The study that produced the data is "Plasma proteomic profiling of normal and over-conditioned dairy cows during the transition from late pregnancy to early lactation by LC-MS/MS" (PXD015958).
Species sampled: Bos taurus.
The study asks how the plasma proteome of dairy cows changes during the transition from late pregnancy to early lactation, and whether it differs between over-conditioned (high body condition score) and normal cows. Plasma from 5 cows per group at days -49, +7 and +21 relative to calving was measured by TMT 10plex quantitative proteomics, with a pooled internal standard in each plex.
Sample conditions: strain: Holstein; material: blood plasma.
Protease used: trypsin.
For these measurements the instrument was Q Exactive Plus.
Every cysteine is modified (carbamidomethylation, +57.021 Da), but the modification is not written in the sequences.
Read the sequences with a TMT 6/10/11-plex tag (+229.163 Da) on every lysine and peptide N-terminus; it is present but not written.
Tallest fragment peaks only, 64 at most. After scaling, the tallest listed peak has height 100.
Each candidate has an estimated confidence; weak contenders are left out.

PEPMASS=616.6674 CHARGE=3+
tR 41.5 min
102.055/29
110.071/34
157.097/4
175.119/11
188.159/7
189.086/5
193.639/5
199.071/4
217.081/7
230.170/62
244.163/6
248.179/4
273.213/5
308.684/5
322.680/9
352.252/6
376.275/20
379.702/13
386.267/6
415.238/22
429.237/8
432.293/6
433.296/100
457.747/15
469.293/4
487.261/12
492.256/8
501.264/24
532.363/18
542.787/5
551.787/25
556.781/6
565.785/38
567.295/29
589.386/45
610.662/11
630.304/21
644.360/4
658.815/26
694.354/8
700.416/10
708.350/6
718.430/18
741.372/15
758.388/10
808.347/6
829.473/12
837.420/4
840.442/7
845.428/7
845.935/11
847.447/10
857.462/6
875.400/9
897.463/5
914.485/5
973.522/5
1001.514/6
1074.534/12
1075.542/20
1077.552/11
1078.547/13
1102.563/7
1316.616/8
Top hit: REEGGVGSEEGVGK
Estimated probability: 0.99
Mods: only the fixed ones; Chemical formula: C71[13C]8H132N20[15N]2O28; Precursor error: +0.7 ppm; Bonds covered: 11 of 13; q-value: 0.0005; Peptide ends: one end was not made by the enzyme
Peaks accounted for:
433.296: y2
230.170: whole tag
589.386: y4
565.785: b9 2+
102.055: immonium E
658.815: b11 2+
501.264: b8 2+
415.238: y6-H2O 2+
630.304: b10 2+
376.275: y1
532.363: y3
718.430: y5
457.747: b7 2+
741.372: b5-NH3
379.702: b5 2+
829.473: a6
487.261: y8-H2O 2+
610.662: precursor-H2O 3+
758.388: b5
700.416: y5-H2O
322.680: b3 2+
1316.616: b11
492.256: b8-H2O 2+
429.237: b6 2+
840.442: b6-NH3
217.081: internal-SE
386.267: b1
708.350: b12 2+
556.781: b9-H2O 2+
1001.514: b8
857.462: b6
914.485: b7
189.086: internal-SE-CO
973.522: y8-H2O
193.639: b1 2+
897.463: b7-NH3
644.360: b3
199.071: internal-SE-H2O
157.097: internal-GV